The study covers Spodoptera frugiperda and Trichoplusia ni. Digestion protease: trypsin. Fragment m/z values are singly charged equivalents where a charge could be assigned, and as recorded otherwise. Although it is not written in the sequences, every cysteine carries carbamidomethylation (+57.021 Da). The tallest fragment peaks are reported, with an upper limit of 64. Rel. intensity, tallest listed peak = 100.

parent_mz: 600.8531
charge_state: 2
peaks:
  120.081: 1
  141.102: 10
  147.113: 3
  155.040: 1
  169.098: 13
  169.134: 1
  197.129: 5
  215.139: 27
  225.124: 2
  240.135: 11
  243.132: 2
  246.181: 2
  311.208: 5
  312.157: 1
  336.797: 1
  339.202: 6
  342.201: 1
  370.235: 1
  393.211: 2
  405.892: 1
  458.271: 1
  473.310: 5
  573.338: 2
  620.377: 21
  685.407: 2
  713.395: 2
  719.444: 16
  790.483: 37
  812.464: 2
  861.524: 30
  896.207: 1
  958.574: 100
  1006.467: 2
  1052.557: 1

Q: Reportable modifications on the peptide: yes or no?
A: The answer is no.

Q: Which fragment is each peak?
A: 147.113 = y1, 246.181 = y2, 473.310 = y5, 620.377 = y6, 719.444 = y7, 790.483 = y8, 861.524 = y9, 958.574 = y10, 243.132 = b2, 225.124 = b2-H2O, 393.211 = b4-H2O, 215.139 = a2, 141.102 = PA-CO internal, 169.098 = PA internal, 240.135 = PAA internal, 339.202 = PAAV internal, 120.081 = imm F

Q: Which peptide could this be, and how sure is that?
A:
1. EIPAAVFGGLVK [confident, 99%]